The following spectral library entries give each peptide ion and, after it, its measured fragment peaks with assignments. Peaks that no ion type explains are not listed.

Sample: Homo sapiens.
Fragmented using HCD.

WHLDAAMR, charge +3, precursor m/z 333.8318
110.071 ... 6 <Imm-H>
153.583 ... 2 <y2 2+>
159.091 ... 5 <Imm-W>
175.119 ... 20 <y1>
189.102 ... 6 <y3 2+>
223.155 ... 3 <internal-HL-CO>
224.620 ... 2 <y4 2+>
251.150 ... 4 <internal-HL>
276.631 ... 4 <b4 2+>
289.133 ... 6 <y2-NH3>
306.159 ... 100 <y2>
312.150 ... 2 <b5 2+>
324.145 ... 20 <b2>
328.156 ... 3 <p-NH3 3+>
360.170 ... 2 <y3-NH3>
366.177 ... 5 <internal-HLD>
377.196 ... 56 <y3>
407.205 ... 11 <y7 2+>
437.225 ... 8 <b3>
448.233 ... 19 <y4>
552.256 ... 23 <b4>
563.260 ... 9 <y5>
595.298 ... 8 <a5>
605.282 ... 2 <b5-H2O>
623.293 ... 26 <b5>
676.342 ... 3 <y6>
694.328 ... 2 <b6>
ID confidence: near certain, 99%

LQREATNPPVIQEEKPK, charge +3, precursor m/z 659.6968
129.102 ... 21 <y1-H2O>
147.113 ... 3 <y1>
169.133 ... 3 <internal-PV-CO>
197.129 ... 3 <internal-PV>
242.151 ... 5 <b2>
244.166 ... 20 <y2>
294.180 ... 8 <internal-PPV>
372.260 ... 3 <y3>
398.210 ... 4 <b7-H2O 2+>
398.702 ... 5 <b7-NH3 2+>
407.214 ... 8 <b7 2+>
407.264 ... 4 <internal-PPVI>
447.225 ... 3 <b8-NH3 2+>
455.740 ... 10 <b8 2+>
501.300 ... 4 <y4>
504.264 ... 7 <b9 2+>
515.246 ... 3 <internal-QEEK>
534.310 ... 8 <y9 2+>
553.805 ... 3 <b10 2+>
573.822 ... 3 <y10-H2O 2+>
574.324 ... 4 <y10-NH3 2+>
582.834 ... 55 <y10 2+>
598.333 ... 3 <b5>
630.341 ... 7 <y5>
654.030 ... 4 <p-NH3 3+>
696.356 ... 4 <internal-PVIQEE>
699.374 ... 11 <b6>
741.383 ... 5 <y6-NH3>
758.400 ... 15 <y6>
785.424 ... 10 <a7>
796.392 ... 6 <b7-NH3>
813.420 ... 100 <b7>
871.486 ... 21 <y7>
970.555 ... 9 <y8>
1067.607 ... 38 <y9>
1078.594 ... 3 <a10>
1106.590 ... 8 <b10>
1164.653 ... 6 <y10>
ID confidence: near certain, 99%